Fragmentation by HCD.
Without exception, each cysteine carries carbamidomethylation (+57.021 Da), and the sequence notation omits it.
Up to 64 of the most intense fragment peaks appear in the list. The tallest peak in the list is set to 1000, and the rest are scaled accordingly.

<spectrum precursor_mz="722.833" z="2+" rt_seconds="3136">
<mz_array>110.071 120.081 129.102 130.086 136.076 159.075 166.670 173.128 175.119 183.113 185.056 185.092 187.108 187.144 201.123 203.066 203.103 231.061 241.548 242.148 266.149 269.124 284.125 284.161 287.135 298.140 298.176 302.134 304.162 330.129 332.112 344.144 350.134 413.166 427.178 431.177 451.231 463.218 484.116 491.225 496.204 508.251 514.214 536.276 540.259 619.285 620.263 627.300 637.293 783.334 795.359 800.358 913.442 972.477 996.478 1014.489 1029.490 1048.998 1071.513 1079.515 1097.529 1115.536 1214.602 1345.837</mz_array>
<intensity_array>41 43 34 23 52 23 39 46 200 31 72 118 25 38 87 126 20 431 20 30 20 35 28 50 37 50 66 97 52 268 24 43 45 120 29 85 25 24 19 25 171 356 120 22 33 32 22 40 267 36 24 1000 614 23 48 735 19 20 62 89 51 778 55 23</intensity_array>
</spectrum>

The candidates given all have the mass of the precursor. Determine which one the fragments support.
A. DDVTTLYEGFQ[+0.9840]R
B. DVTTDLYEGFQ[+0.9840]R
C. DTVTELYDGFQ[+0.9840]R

Best fit: A
Looking at matched b and y ions, we get 13 for A, 7 for B and 4 for C.

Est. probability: 99%
Peak labels: 175.12 -> y1 +R | 304.16 -> y2 +Q[+0.9840] | 451.23 -> y3 +F | 508.25 -> y4 +G | 637.29 -> y5 +E | 800.36 -> y6 +Y | 913.44 -> y7 +L | 1014.49 -> y8 +T | 1115.54 -> y9 +T | 1214.60 -> y10 +V | 231.06 -> b2 +DD | 330.13 -> b3 +V | 431.18 -> b4 +T | 287.14 -> y2-NH3 | 491.23 -> y4-NH3 | 619.29 -> y5-H2O | 620.26 -> y5-NH3 | 783.33 -> y6-NH3 | 996.48 -> y8-H2O | 1097.53 -> y9-H2O | 413.17 -> b4-H2O | 514.21 -> b5-H2O | 627.30 -> b6-H2O | 203.07 -> a2 | 302.13 -> a3 | 173.13 -> internal VT-CO | 183.11 -> internal VT-H2O | 185.09 -> internal TT-H2O | 201.12 -> internal VT | 203.10 -> internal TT | 350.13 -> internal YEG | 463.22 -> internal LYEG | 120.08 -> immonium F | 136.08 -> immonium Y